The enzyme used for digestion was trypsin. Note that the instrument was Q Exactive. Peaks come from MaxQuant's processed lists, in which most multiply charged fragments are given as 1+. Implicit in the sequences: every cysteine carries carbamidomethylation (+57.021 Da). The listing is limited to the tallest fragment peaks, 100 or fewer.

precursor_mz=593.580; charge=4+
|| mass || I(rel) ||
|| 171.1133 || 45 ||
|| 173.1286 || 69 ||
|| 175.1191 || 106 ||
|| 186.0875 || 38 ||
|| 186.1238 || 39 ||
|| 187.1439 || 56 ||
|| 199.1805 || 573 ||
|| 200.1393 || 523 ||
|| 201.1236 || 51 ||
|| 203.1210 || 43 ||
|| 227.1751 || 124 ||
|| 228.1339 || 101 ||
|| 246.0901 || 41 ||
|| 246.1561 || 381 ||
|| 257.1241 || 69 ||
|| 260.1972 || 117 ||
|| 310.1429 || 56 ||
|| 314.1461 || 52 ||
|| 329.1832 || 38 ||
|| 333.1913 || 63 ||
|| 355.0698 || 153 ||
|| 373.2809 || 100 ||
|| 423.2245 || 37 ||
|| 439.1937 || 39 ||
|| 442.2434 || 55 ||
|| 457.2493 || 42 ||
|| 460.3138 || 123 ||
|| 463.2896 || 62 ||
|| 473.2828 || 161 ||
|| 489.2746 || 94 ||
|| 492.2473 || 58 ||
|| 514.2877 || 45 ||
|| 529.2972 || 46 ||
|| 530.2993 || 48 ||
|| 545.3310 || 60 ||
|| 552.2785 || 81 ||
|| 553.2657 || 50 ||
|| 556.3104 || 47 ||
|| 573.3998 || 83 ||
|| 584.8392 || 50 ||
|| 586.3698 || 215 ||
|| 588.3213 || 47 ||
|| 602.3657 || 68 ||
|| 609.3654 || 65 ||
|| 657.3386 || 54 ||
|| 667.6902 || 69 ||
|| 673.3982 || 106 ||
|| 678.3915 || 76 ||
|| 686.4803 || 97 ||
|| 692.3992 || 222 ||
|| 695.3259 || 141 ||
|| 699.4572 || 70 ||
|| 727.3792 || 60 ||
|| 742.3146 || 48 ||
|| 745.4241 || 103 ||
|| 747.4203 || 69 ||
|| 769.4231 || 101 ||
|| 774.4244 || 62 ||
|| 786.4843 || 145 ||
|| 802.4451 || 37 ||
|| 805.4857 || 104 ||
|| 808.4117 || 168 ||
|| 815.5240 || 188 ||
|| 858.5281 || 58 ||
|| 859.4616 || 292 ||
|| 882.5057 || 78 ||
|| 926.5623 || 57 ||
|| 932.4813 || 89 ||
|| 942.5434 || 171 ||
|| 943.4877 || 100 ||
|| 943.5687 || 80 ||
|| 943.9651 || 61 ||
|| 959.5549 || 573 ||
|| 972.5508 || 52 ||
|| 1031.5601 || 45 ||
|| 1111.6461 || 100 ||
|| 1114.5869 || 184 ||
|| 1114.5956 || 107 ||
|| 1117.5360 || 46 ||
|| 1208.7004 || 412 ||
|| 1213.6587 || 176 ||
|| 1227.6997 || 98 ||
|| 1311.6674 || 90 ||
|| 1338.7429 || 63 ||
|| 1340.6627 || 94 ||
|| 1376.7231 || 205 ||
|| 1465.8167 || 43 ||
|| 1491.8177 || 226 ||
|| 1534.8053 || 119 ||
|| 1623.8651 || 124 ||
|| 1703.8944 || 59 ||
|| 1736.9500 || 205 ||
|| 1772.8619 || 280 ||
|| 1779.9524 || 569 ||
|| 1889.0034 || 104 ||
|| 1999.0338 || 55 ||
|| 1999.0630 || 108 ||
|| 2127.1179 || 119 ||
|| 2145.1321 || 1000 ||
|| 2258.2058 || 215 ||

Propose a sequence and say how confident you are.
{"LIGAQGKDVLYVGDHIFGDILK": "99%"}

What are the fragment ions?
y3^2 at 187.1439; a2 at 199.1805; b2 at 227.1751; internal GAQ at 257.1241; y2 at 260.1972; internal GAQG at 314.1461; y3 at 373.2809; y14^3 at 530.2993; y5 at 545.3310; y6 at 692.3992; y7 at 805.4857; b9 at 882.5057; y8 at 942.5434; y10 at 1114.5869; y11 at 1213.6587; y12 at 1376.7231; y15 at 1703.8944; y17 at 1889.0034; b19 at 1999.0338; y18-H2O at 1999.0630; y20-H2O at 2127.1179; y20 at 2145.1321; y21 at 2258.2058

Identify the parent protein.
Cytosolic purine 5'-nucleotidase (NEMVEDRAFT_v1g179376, A7RLG5), residues 329 to 350.

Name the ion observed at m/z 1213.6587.
What appears at m/z 1213.6587 is y11, namely the last 11 residues (VGDHIFGDILK), charge 1+.

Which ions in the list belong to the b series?
b2, b9 and b19.